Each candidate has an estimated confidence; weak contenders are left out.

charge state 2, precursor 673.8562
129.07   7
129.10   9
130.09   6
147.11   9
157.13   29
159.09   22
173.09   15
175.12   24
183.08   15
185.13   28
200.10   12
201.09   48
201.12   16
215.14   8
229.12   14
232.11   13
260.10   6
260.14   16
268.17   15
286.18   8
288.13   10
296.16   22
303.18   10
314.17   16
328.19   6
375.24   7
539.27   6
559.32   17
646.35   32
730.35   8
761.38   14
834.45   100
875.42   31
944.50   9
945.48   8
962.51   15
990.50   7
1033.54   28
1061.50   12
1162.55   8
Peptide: EAIAQPSQFSLR, probability 0.99
Modified residues: none; Chemical formula: C59H95N17O19; Error: -0.9 ppm; Cleavages seen: 6 of 11; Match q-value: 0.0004; Order not fixed by the main ion series: E1-A2, P6-F9, S10-L11
Labelled peaks:
175.12,y(1)
375.24,y(3)
834.45,y(7)
962.51,y(8)
1033.54,y(9)
201.09,b(2)
314.17,b(3)
944.50,y(8)-H2O
945.48,y(8)-NH3
183.08,b(2)-H2O
296.16,b(3)-H2O
173.09,a(2)
286.18,a(3)
157.13,internal-AI-CO
185.13,internal-AI
200.10,internal-AQ
201.12,internal-SL

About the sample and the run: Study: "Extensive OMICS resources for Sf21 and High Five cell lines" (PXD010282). Species in the dataset: Spodoptera frugiperda and Trichoplusia ni. Sample details: strain: Sf21; material: cells; extract: tryptic peptides, high pH reversed-phase prefractionated; method: MaxQuant Andromeda peak list, HCD FTMS. Cleaved with trypsin. Fragments with a clear isotope pattern were recalculated as singly charged ions.